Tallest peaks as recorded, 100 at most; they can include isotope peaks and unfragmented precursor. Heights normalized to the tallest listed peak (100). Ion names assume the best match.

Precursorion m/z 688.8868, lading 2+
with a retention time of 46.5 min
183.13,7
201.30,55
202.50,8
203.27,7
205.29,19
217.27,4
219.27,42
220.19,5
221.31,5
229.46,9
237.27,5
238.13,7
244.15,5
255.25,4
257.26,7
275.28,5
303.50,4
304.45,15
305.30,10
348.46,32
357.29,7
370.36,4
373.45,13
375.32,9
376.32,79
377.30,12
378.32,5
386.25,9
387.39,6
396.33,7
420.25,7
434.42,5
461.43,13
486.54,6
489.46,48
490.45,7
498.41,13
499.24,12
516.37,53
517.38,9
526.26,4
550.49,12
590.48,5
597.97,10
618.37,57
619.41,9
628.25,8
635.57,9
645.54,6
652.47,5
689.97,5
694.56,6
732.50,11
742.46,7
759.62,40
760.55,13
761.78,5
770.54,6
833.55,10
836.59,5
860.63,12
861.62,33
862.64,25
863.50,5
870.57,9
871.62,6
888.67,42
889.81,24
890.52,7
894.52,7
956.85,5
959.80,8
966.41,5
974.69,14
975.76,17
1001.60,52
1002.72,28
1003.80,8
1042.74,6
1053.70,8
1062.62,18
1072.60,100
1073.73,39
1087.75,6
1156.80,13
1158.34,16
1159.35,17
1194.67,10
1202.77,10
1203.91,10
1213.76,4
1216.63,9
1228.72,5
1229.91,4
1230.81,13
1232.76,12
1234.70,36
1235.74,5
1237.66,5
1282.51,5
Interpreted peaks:
  348.46 a1
  376.32 b1
  377.30 b1 isotope
  386.25 y3-NH3
  461.43 a2
  489.46 b2
  490.45 b2 isotope
  498.41 y4-H2O
  516.37 y4
  517.38 y4 isotope
  590.48 a3
  618.37 b3
  619.41 b3 isotope
  645.54 y5
  732.50 b4
  742.46 y6-NH3
  759.62 y6
  760.55 y6 isotope
  833.55 a5
  861.62 b5
  870.57 y7-H2O
  888.67 y7
  889.81 y7 isotope
  974.69 b6
  1001.60 y8
  1002.72 y8 isotope
  1087.75 b7
  1202.77 b8
Possible sequences:
1. [+304.2054]-AIENELLDR (near certain)
Calculated monoisotopic mass: 1375.7614 Da
Precursor error: -1.7 ppm
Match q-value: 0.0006
Order taken from the database: none

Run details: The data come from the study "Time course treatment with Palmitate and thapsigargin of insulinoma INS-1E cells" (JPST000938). Sampled organism(s): Rattus rattus. Sample conditions: material: INS-1E insulinoma cells; strain: INS-1E. Protein cleavage by trypsin. Mass spectrometer LTQ Orbitrap Velos, fragmentation CID. Fragments were measured at unit resolution, so match them within 0.5 m/z.